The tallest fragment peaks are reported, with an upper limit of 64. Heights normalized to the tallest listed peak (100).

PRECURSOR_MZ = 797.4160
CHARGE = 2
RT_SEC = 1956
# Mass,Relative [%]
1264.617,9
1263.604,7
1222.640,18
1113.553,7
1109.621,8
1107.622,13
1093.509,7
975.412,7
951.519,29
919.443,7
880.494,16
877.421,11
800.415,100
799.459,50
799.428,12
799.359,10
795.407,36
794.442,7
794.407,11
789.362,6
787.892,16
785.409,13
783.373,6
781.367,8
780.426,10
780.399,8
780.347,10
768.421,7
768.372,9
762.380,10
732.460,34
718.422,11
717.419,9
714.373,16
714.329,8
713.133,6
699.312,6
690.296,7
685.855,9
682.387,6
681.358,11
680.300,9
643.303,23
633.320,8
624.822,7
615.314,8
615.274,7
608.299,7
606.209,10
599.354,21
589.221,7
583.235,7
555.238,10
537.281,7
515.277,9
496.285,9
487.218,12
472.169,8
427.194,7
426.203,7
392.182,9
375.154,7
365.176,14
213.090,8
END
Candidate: AGDKDGVAYTLVTQR
Estimated probability: 0.90
Modifications: none
Cleavages seen: 5 of 14
Measured neutral mass: 1592.817 Da
Explained peaks:
b(5)	487.218
y(5)-NH3	599.354
b(7)	643.303
b(8)	714.329
y(6)	717.419
b(9)	877.421
y(7)	880.494
y(8)	951.519
y(10)	1107.622
y(11)	1222.640

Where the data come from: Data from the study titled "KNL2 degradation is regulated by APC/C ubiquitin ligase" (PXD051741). The sample comes from Arabidopsis thaliana. The study asks how the kinetochore protein KNL2 is degraded in Arabidopsis and tests the role of the APC/C ubiquitin ligase. Tagged KNL2 was affinity-purified from Arabidopsis suspension cells, and the co-purified proteins were identified by gel-based LC-MS/MS to find interaction partners, including ubiquitin-pathway proteins. Sample conditions: extract: IgG bead affinity purification, in-gel tryptic digest. Digested with trypsin. What were the spectra measured on? maXis.